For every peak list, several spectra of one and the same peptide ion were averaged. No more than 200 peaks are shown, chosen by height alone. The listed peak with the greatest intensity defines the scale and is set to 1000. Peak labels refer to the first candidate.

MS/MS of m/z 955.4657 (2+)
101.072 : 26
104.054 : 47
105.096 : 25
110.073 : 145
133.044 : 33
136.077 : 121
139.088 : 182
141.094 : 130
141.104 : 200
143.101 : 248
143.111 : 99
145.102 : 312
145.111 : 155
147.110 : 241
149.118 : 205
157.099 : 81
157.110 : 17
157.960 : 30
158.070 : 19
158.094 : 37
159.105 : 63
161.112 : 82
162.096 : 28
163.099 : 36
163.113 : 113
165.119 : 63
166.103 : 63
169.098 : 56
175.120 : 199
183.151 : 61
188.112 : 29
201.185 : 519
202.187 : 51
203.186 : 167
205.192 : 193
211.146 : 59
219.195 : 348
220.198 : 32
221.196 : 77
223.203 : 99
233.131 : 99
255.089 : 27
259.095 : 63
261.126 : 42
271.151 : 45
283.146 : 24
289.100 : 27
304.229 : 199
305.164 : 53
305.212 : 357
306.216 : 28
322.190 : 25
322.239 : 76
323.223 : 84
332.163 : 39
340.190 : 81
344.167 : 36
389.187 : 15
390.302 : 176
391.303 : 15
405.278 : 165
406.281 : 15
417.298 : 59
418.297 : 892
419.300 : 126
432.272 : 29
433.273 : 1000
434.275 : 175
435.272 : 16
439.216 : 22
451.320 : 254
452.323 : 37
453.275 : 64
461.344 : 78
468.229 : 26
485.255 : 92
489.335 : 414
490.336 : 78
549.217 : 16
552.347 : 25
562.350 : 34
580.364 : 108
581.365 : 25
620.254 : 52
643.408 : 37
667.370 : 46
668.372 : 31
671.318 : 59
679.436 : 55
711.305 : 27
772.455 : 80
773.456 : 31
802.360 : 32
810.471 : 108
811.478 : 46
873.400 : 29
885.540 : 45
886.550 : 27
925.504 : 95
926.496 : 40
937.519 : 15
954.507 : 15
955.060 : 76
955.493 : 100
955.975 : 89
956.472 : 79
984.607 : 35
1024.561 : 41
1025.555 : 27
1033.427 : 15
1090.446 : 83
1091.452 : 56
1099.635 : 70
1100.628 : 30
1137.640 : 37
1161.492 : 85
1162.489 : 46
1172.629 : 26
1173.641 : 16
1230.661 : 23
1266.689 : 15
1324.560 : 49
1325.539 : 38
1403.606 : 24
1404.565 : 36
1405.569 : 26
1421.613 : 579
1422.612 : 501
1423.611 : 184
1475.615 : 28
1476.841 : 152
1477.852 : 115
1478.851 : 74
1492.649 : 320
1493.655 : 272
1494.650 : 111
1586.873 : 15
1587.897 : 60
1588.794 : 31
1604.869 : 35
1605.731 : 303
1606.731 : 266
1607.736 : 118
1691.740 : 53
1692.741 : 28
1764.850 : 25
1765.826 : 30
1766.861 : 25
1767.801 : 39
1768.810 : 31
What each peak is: y1 +R at 175.120; y2 +F at 322.190; y3 +Y at 485.255; y5 +GE at 671.318; y6 +M at 802.360; y7 +A at 873.400; y8 +C[Carbamidomethyl] at 1033.427; y9 +G at 1090.446; y10 +A at 1161.492; y11 +Y at 1324.560; y12 +P at 1421.613; y12++ at 711.305; y13 +A at 1492.649; b1 +[iTRAQ8plex]-L at 418.297; b2 +A at 489.335; y1-H2O at 157.110; y1-NH3 at 158.094; y2-NH3 at 305.164; y3-NH3 at 468.229; y12-H2O at 1403.606; y12-NH3 at 1404.565; y13-NH3 at 1475.615; a1 at 390.302; a2 at 461.344; internal AGC[Carbamidomethyl] at 289.100; internal APY at 332.163; internal PYAG at 389.187; internal PYAGC[Carbamidomethyl] at 549.217; internal PYAGC[Carbamidomethyl]A at 620.254; imm(M) at 104.054; imm(C(cam)) at 133.044; imm(Y) at 136.077; tag ion at 305.212; tag ion isotope at 306.216; a1 isotope at 391.303; b1 isotope at 419.300; b2 isotope at 490.336; y9 isotope at 1091.452; y10 isotope at 1162.489; y12-NH3 isotope at 1405.569; y12 isotope at 1422.612; y12 2nd isotope at 1423.611; y13 isotope at 1493.655; y13 2nd isotope at 1494.650
Match: [iTRAQ8plex]-LAPYAGC[Carbamidomethyl]AMGEYFR (firm, 99%)
Modifications: an iTRAQ 8-plex tag on the N-terminus and carbamidomethylation on C7
Calculated monoisotopic mass: 1908.9169 Da
Taxon: Escherichia coli
Order taken from the database: G10-E11

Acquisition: Organism: Escherichia coli. Fragmentation: HCD.